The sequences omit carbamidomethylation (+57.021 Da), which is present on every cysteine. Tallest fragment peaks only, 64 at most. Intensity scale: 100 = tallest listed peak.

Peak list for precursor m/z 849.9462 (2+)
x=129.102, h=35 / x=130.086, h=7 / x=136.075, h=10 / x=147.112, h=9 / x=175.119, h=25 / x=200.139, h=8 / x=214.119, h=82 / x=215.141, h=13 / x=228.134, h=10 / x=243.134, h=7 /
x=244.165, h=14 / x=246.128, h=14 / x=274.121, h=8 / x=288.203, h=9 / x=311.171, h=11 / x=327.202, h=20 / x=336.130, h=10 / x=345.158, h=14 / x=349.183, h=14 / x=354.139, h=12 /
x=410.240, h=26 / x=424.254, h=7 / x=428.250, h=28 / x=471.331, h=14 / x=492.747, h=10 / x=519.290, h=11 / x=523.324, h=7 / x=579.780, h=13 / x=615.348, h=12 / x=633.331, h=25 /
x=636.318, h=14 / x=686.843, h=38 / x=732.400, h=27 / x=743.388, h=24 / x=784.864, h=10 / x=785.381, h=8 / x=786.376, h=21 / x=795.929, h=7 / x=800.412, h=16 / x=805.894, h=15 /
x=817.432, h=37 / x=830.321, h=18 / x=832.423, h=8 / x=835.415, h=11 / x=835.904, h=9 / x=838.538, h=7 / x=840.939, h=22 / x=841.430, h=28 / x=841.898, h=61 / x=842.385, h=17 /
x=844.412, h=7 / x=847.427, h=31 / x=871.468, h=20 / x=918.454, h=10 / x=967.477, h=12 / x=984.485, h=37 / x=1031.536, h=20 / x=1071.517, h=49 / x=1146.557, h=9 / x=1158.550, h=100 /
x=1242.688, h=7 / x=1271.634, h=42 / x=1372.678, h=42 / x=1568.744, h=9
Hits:
- VNITLSSHDVNGLSSR (near certain, 99%)
Chemical formula: C70H119N23O26; Theoretical neutral mass: 1697.8697 Da; Error: +4.8 ppm; Cleavages seen: 13 of 15; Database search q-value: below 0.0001; From protein: 4a-hydroxytetrahydrobiopterin dehydratase (A0A7M7Q4K9); Protein positions: 437-452; Taxon: Nasonia vitripennis
Annotation:
x=129.102, h=35, label=unknown / x=130.086, h=7, label=unknown / x=136.075, h=10, label=unknown / x=147.112, h=9, label=unknown / x=175.119, h=25, label=y1+ / x=200.139, h=8, label=internal NI-CO / x=214.119, h=82, label=b2+ / x=215.141, h=13, label=internal IT / x=228.134, h=10, label=internal NI / x=243.134, h=7, label=unknown /
x=244.165, h=14, label=unknown / x=246.128, h=14, label=unknown / x=274.121, h=8, label=unknown / x=288.203, h=9, label=unknown / x=311.171, h=11, label=unknown / x=327.202, h=20, label=b3+ / x=336.130, h=10, label=unknown / x=345.158, h=14, label=unknown / x=349.183, h=14, label=y3+ / x=354.139, h=12, label=unknown /
x=410.240, h=26, label=b4-H2O+ / x=424.254, h=7, label=unknown / x=428.250, h=28, label=b4+ / x=471.331, h=14, label=unknown / x=492.747, h=10, label=y9++ / x=519.290, h=11, label=y5+ / x=523.324, h=7, label=b5-H2O+ / x=579.780, h=13, label=y11++ / x=615.348, h=12, label=unknown / x=633.331, h=25, label=y6+ /
x=636.318, h=14, label=y12++ / x=686.843, h=38, label=y13++ / x=732.400, h=27, label=y7+ / x=743.388, h=24, label=y14++ / x=784.864, h=10, label=unknown / x=785.381, h=8, label=unknown / x=786.376, h=21, label=unknown / x=795.929, h=7, label=unknown / x=800.412, h=16, label=y15++ / x=805.894, h=15, label=unknown /
x=817.432, h=37, label=unknown / x=830.321, h=18, label=unknown / x=832.423, h=8, label=unknown / x=835.415, h=11, label=unknown / x=835.904, h=9, label=unknown / x=838.538, h=7, label=unknown / x=840.939, h=22, label=p-H2O++ / x=841.430, h=28, label=p-NH3++ / x=841.898, h=61, label=unknown / x=842.385, h=17, label=unknown /
x=844.412, h=7, label=unknown / x=847.427, h=31, label=y8+ / x=871.468, h=20, label=unknown / x=918.454, h=10, label=unknown / x=967.477, h=12, label=b9+ / x=984.485, h=37, label=y9+ / x=1031.536, h=20, label=unknown / x=1071.517, h=49, label=y10+ / x=1146.557, h=9, label=unknown / x=1158.550, h=100, label=y11+ /
x=1242.688, h=7, label=unknown / x=1271.634, h=42, label=y12+ / x=1372.678, h=42, label=y13+ / x=1568.744, h=9, label=unknown

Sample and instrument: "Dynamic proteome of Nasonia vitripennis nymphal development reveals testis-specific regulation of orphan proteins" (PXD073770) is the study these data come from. Origin (species): Nasonia vitripennis. Protein digestion was performed with trypsin. Source instrument: Q Exactive HF.